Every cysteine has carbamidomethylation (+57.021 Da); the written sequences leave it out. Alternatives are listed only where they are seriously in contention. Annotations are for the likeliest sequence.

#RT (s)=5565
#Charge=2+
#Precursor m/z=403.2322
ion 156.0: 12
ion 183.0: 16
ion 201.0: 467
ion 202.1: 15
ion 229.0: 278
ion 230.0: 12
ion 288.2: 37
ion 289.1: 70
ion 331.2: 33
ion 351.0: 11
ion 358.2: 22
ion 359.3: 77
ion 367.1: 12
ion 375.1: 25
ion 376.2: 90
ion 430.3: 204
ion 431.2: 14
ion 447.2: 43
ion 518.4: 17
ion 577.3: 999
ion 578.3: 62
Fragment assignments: 201.0 a2; 229.0 b2; 288.2 y2; 289.1 y5 2+; 358.2 b3-H2O; 359.3 y3; 376.2 b3; 430.3 y4; 431.2 y4 iso1; 447.2 b4; 577.3 y5; 578.3 y5 iso1
Call: DIFAALR
Posterior probability: 99%
Mods: none | Chemical formula: C37H60N10O10 | Calculated mass: 804.4494 Da | Error: +0.6 ppm | Matched intensity: 94% | Cleavages seen: 4 of 6 | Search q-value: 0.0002 | From protein: Cytoskeletal signaling protein slm1 (slm1, O94447)

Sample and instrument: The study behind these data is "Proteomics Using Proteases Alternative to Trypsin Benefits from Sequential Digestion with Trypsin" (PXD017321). The specimen is from Schizosaccharomyces pombe OY26. Conditions of this sample: strain: oy26; material: whole cell lysate; extract: in-gel digest with AspN. Proteolytic enzyme: Asp-N. Acquisition: CID on LTQ Orbitrap Elite. The fragment scans are low resolution (about ±0.5 m/z).